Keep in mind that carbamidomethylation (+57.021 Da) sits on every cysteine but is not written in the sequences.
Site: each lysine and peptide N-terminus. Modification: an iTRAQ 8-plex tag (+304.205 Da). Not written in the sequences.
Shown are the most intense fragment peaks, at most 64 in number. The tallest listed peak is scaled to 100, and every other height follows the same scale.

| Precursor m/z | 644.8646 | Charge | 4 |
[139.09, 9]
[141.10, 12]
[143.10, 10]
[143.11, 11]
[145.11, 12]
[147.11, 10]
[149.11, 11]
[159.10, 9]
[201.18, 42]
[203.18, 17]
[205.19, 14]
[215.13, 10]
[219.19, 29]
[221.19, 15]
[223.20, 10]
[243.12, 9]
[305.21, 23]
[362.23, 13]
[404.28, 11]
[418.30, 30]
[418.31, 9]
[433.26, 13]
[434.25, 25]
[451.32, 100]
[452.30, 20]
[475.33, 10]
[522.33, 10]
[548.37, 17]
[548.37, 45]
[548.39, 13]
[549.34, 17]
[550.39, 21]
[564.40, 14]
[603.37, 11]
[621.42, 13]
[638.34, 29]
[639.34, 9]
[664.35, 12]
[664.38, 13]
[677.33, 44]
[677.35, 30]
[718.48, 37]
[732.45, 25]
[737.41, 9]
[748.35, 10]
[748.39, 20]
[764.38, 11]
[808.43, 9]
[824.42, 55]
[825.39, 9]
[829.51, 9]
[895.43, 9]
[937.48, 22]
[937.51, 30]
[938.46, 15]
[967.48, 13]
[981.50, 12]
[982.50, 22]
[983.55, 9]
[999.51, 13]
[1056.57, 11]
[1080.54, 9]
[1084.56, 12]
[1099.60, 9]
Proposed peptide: GLQNQIANSGLTVELDAPK 0.90
Mods: only the fixed ones
Formula: C98[13C]14H190N30[15N]2O36
Monoisotopic mass: 2575.4431 Da
Precursor mass error: -5.3 ppm
Share of listed intensity explained: 19%
Measured neutral mass: 2575.429 Da
Annotated peaks:
[139.09, 9] "unassigned"
[141.10, 12] "unassigned"
[143.10, 10] "unassigned"
[143.11, 11] "unassigned"
[145.11, 12] "unassigned"
[147.11, 10] "unassigned"
[149.11, 11] "unassigned"
[159.10, 9] "unassigned"
[201.18, 42] "unassigned"
[203.18, 17] "unassigned"
[205.19, 14] "unassigned"
[215.13, 10] "unassigned"
[219.19, 29] "unassigned"
[221.19, 15] "unassigned"
[223.20, 10] "unassigned"
[243.12, 9] "unassigned"
[305.21, 23] "tag ion"
[362.23, 13] "b1"
[404.28, 11] "unassigned"
[418.30, 30] "unassigned"
[418.31, 9] "unassigned"
[433.26, 13] "unassigned"
[434.25, 25] "unassigned"
[451.32, 100] "y1"
[452.30, 20] "unassigned"
[475.33, 10] "b2"
[522.33, 10] "unassigned"
[548.37, 17] "unassigned"
[548.37, 45] "y2"
[548.39, 13] "unassigned"
[549.34, 17] "unassigned"
[550.39, 21] "unassigned"
[564.40, 14] "unassigned"
[603.37, 11] "b3"
[621.42, 13] "unassigned"
[638.34, 29] "unassigned"
[639.34, 9] "unassigned"
[664.35, 12] "unassigned"
[664.38, 13] "unassigned"
[677.33, 44] "unassigned"
[677.35, 30] "unassigned"
[718.48, 37] "unassigned"
[732.45, 25] "unassigned"
[737.41, 9] "unassigned"
[748.35, 10] "unassigned"
[748.39, 20] "unassigned"
[764.38, 11] "unassigned"
[808.43, 9] "unassigned"
[824.42, 55] "unassigned"
[825.39, 9] "unassigned"
[829.51, 9] "y5-H2O"
[895.43, 9] "unassigned"
[937.48, 22] "unassigned"
[937.51, 30] "unassigned"
[938.46, 15] "unassigned"
[967.48, 13] "unassigned"
[981.50, 12] "unassigned"
[982.50, 22] "unassigned"
[983.55, 9] "unassigned"
[999.51, 13] "unassigned"
[1056.57, 11] "unassigned"
[1080.54, 9] "unassigned"
[1084.56, 12] "unassigned"
[1099.60, 9] "y18-NH3++"

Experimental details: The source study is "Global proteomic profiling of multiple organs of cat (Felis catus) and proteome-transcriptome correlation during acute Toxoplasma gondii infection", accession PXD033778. The sample comes from Felis catus. Protease: trypsin. Acquisition instrument: TripleTOF 5600.